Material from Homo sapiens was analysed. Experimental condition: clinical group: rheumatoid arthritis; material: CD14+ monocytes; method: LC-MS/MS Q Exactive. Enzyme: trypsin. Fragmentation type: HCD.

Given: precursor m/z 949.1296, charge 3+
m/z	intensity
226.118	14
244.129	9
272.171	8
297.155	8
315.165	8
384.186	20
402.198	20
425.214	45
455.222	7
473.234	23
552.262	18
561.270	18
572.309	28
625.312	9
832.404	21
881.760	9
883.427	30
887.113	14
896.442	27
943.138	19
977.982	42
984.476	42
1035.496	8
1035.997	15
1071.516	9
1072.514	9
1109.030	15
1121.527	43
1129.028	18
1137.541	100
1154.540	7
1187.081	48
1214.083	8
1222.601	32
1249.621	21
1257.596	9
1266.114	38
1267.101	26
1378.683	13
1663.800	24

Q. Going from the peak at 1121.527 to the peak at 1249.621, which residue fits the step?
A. The spacing of 128.094 matches lysine (K), whose residue mass is 128.095.

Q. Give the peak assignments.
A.
1137.541,y19++
1187.081,y20++
425.214,y3
1121.527,y9
977.982,y16++
984.476,y8
1266.114,y22++
1222.601,y21++
883.427,y7
572.309,b6
896.442,y15++
1663.800,y14
473.234,b5
832.404,y14++
1249.621,y10
402.198,b4
384.186,b4-H2O
552.262,y9-H2O++
561.270,y9++
1129.028,y19-NH3++
1035.997,y17++ isotope
1109.030,y18++
887.113,y23+++
1378.683,y11
625.312,y10++
1257.596,y22-NH3++
244.129,internal DK
315.165,b3
1214.083,y21-NH3++
1035.496,y17++
297.155,b3-H2O
455.222,b5-H2O

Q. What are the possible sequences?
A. ADKSAVGFDYKGEVEKHTSQKDYSR, 0.99